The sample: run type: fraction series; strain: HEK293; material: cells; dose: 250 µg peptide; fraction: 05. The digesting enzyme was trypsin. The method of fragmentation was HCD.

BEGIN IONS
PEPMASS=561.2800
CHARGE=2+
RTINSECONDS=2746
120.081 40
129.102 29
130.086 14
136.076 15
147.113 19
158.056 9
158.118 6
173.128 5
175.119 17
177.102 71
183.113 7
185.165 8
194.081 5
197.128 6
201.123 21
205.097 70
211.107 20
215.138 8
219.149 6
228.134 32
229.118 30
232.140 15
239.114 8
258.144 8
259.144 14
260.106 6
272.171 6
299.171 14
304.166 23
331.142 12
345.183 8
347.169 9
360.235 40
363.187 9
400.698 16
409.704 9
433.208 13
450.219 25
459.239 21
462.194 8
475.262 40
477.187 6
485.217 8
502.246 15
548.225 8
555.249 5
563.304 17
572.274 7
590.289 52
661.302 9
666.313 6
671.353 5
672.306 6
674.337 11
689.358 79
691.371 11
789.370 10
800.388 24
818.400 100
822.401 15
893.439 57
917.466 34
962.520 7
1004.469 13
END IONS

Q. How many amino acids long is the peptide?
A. It contains 10 residues.

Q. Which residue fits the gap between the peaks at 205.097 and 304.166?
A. The separation is 99.069, consistent with valine (V) at residue mass 99.068.

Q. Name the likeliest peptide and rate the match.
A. GFVQ[Deamidated]VDDGRK
P(correct): 99%
Next best: none close

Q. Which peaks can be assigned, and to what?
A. F immonium (120.081); y1-H2O (129.102); y1-NH3 (130.086); y1 (147.113); a2 (177.102); VQ[Deamidated]-CO internal (201.123); b2 (205.097); VQ[Deamidated] internal (229.118); b3 (304.166); y6++ (345.183); y3 (360.235); y7-H2O++ (400.698); y7++ (409.704); b4 (433.208); y8++ (459.239); y4 (475.262); y5-H2O (572.274); y5 (590.289); y6-H2O (671.353); y6 (689.358); y7-H2O (800.388); y7 (818.400); y8 (917.466)

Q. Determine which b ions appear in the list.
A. b2, b3 and b4.